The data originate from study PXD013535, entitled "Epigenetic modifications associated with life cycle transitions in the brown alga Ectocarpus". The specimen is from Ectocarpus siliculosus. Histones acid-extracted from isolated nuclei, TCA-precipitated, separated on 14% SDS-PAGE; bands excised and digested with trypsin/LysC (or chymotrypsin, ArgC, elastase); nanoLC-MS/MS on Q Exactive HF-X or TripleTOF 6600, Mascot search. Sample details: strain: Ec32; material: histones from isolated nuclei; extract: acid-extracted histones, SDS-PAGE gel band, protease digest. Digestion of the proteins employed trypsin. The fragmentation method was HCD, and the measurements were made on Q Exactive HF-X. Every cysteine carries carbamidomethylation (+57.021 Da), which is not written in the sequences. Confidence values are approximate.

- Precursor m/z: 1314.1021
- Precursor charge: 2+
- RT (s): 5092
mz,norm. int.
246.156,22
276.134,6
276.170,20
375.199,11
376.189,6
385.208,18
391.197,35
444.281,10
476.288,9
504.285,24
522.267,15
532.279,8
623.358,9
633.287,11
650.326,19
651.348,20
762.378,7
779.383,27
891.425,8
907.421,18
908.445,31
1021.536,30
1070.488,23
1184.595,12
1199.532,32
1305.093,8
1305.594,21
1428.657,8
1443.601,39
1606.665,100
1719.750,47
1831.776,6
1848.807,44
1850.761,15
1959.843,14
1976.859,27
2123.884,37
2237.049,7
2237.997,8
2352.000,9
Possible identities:
- FKDIFQEIYEDEYQEQFEAR | 99%
Modified residues: none
Theoretical neutral mass: 2626.1864 Da
Mass error: +1.2 ppm
Matched intensity: 82%
Observed mass: 2626.190 Da
Order taken from the database: F1-K2, Q6-E7, E10-D11, A19-R20
Peak labels:
- 246.16: y(2)
- 276.13: internal-FQ
- 276.17: b(2)
- 375.20: y(3)
- 376.19: internal-DIF
- 391.20: b(3)
- 476.29: a(4)
- 504.29: b(4)
- 522.27: y(4)
- 623.36: a(5)
- 650.33: y(5)
- 651.35: b(5)
- 762.38: b(6)-NH3
- 891.43: b(7)-NH3
- 907.42: y(7)
- 908.45: b(7)
- 1021.54: b(8)
- 1070.49: y(8)
- 1184.60: b(9)
- 1199.53: y(9)
- 1305.09: parent-H2O^2
- 1305.59: parent-NH3^2
- 1428.66: b(11)
- 1443.60: y(11)
- 1606.67: y(12)
- 1719.75: y(13)
- 1848.81: b(14)
- 1959.84: b(15)-H2O
- 1976.86: y(15)
- 2352.00: y(18)